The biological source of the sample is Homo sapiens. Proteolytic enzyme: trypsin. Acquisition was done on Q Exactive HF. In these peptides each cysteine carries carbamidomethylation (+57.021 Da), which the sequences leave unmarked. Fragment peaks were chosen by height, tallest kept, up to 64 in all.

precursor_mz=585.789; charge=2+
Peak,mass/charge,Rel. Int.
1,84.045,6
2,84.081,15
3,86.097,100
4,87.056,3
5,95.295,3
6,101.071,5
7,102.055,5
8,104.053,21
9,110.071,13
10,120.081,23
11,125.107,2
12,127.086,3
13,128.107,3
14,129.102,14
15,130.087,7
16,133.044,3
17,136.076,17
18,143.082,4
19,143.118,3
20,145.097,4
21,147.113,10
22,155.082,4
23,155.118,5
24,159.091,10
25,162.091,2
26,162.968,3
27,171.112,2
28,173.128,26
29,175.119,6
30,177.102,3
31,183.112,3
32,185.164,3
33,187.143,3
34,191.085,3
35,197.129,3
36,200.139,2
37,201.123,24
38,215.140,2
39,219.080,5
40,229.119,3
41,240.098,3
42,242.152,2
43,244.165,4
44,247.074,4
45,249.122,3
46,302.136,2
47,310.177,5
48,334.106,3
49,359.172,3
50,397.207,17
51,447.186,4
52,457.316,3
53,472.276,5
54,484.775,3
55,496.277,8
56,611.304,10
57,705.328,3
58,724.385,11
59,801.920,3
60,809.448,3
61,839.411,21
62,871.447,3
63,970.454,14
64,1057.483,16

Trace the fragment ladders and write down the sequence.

With a charge of 2+, the precursor at m/z 585.789 amounts to 1169.563 Da as a neutral molecule.

Take water plus a proton (19.018) as the start and read the y series from the C-terminus:
y1 147.113: +128.095 = K
y2 310.177: +163.064 = Y
y3 397.207: +87.030 = S
y4 496.277: +99.070 = V
y5 611.304: +115.027 = D
y6 724.385: +113.081 = L/I
y7 839.411: +115.026 = D
y8 970.454: +131.043 = M
y9 1057.483: +87.029 = S
What remains between the final y ion and the whole peptide (MH+)? 113.09 = L/I

Reading from the N-terminal end, the b series starts at a proton (1.007):
b2 201.123: +200.116 = a gap consistent with L/I + S, or T + V
b4 447.186: +246.063 = a gap consistent with D + M

So the match is LSMDIDVSYK, and its mass works out to 1169.564 Da. The mass differences alone cannot distinguish L from I.

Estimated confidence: almost certain
Fragment ions: Imm-L/I 86.097 | a2 173.128 | b2 201.123 | Imm-M 104.053 | y7 839.411 | Imm-Y 136.076 | y3 397.207 | y9 1057.483 | Imm-K-NH3 84.081 | y1-H2O 129.102 | y8 970.454 | y6 724.385 | y1 147.113 | y5 611.304 | y4 496.277 | y1-NH3 130.087 | y2 310.177 | internal SM 219.080 | b4 447.186 | internal MD 247.074 | internal SM-CO 191.085 | internal SMD 334.106 | b2-H2O 183.112 | internal DI 229.119 | internal DVS 302.136